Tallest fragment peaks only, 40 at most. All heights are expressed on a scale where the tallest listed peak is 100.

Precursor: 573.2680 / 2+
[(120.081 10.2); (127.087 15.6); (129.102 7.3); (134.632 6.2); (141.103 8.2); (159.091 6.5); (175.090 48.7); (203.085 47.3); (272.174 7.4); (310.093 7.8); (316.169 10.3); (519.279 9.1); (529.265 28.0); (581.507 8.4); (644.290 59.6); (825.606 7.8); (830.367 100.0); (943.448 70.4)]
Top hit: AMLWDLN(-17.03)DGK
Confidence in the match: less likely, 35%
Alternatives: n/a
Ion assignments: 830.367 [y7], 943.448 [y8], 644.290 [y6], 175.090 [a2], 203.085 [b2], 529.265 [y5], 316.169 [b3], 129.102 [y1-18], 159.091 [imm W]

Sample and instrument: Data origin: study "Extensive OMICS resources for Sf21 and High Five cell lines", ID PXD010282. Species listed for the study: Spodoptera frugiperda and Trichoplusia ni. Sample details: strain: High Five; material: cells; extract: tryptic peptides, high pH reversed-phase prefractionated; method: MaxQuant Andromeda peak list, HCD FTMS. The peptides come from proteins digested with trypsin. These are deconvoluted peaks, so an ion of higher charge, the precursor included, can appear at its 1+ m/z.